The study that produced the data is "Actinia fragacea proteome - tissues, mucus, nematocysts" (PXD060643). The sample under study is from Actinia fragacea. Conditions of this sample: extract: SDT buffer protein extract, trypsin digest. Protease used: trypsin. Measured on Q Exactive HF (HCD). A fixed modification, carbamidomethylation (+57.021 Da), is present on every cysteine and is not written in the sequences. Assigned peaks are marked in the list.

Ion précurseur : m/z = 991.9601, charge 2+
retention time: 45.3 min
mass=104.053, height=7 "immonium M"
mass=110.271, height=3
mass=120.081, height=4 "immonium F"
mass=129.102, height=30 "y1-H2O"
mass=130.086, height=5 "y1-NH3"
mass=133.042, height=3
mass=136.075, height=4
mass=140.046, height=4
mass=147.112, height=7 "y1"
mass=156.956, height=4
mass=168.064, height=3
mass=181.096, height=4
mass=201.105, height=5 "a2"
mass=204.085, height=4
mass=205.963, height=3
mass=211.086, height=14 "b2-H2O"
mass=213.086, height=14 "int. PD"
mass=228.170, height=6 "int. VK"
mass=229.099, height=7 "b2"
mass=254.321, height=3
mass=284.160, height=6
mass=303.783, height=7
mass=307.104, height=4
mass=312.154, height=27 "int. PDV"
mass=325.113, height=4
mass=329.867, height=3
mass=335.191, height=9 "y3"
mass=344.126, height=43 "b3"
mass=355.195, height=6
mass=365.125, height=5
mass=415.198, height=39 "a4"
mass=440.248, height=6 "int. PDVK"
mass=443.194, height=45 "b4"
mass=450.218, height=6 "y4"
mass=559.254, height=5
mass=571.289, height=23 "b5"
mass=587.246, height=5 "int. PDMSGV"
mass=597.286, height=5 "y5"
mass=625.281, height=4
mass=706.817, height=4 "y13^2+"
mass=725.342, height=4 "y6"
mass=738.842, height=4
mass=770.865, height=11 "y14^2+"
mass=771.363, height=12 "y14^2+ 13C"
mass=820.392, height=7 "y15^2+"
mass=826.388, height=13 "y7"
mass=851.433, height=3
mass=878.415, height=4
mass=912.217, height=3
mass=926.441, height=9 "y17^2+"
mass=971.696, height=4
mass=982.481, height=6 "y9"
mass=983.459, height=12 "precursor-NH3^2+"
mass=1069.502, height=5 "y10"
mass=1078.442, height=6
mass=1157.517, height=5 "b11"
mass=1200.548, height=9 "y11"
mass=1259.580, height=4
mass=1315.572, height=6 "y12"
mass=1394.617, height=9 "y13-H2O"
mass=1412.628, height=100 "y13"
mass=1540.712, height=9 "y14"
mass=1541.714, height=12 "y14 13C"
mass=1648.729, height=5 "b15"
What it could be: {"MPDVKPDMSGVTQFDSTK": "firm, 99%"}
Modifications: none; Elemental formula: C84H135N21O30S2; Intensity explained: 83%; Protein: Microtubule-associated protein futsch-like (LOC116298974, A0A6P8ICI1); Position in protein: 118-135; Peptide ends: one end was not made by the enzyme; Residues whose order the peaks leave open: G10-V11, S16-T17